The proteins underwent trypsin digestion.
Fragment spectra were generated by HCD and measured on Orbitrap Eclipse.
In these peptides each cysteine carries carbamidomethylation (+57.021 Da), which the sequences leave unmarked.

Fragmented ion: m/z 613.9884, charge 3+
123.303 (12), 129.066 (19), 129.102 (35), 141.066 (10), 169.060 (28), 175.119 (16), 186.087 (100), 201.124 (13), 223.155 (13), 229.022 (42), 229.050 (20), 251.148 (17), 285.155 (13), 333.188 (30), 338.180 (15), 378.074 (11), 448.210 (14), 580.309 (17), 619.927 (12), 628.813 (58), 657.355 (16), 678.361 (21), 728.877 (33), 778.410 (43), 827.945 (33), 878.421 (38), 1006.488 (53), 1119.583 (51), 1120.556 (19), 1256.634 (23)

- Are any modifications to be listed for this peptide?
  Yes, it bears deamidation on N14.

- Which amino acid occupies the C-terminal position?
  Residue: arginine (R).

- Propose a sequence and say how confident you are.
  1. GQVVTVHLQTSLEN(+0.98)GTR [98%]

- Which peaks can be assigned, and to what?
    175.119 y1
  333.188 y3
  448.210 y4
  878.421 y8
  1006.488 y9
  1119.583 y10
  1256.634 y11
  628.813 y11^2+
  678.361 y12^2+
  728.877 y13^2+
  778.410 y14^2+
  827.945 y15^2+
  186.087 b2
  285.155 b3
  169.060 b2-NH3
  201.124 int(VT)
  223.155 int(HL-CO)
  251.148 int(HL)

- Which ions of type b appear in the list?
  b2 and b3.

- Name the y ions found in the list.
  y1, y3, y4, y8, y9, y10, y11, y12, y13, y14 and y15.